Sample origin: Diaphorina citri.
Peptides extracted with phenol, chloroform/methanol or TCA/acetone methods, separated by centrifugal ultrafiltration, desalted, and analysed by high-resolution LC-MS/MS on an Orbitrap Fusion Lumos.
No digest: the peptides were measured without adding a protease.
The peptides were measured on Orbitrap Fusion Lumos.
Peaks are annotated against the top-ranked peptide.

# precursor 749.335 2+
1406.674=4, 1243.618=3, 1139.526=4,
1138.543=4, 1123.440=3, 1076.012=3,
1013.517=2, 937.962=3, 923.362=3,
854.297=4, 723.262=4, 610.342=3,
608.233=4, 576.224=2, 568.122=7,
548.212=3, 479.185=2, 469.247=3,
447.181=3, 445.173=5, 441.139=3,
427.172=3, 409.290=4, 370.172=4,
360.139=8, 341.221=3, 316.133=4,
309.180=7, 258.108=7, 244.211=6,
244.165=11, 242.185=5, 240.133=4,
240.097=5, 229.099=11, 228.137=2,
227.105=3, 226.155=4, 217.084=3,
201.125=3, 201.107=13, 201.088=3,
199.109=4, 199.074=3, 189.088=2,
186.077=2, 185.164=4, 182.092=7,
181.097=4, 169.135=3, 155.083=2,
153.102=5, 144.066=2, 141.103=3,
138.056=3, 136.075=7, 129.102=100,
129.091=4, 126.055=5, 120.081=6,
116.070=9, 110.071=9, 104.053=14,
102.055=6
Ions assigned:
116.070,y1
244.165,y2
1138.543,y10
229.099,b2
360.139,b3
447.181,b4
576.224,b5
854.297,b7
226.155,y2-H2O
201.107,a2
316.133,internal-PMS
445.173,internal-PMSE
608.233,internal-PMSEY
723.262,internal-PMSEYD
102.055,Imm-E
104.053,Imm-M
136.075,Imm-Y
What it could be:
1) MPMSEYDAESLKP	0.99
Mods: none
Elemental formula: C64H100N14O23S2
Bond coverage: 7 of 12
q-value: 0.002
Source protein: Uncharacterized protein LOC108253671 (LOC108253671, A0A1S4EN01)
Location: 18-30
Taxon: Diaphorina citri
Precursor neutral mass: 1496.655 Da
Order taken from the database: M1-P2, Y6-D7, A8-L11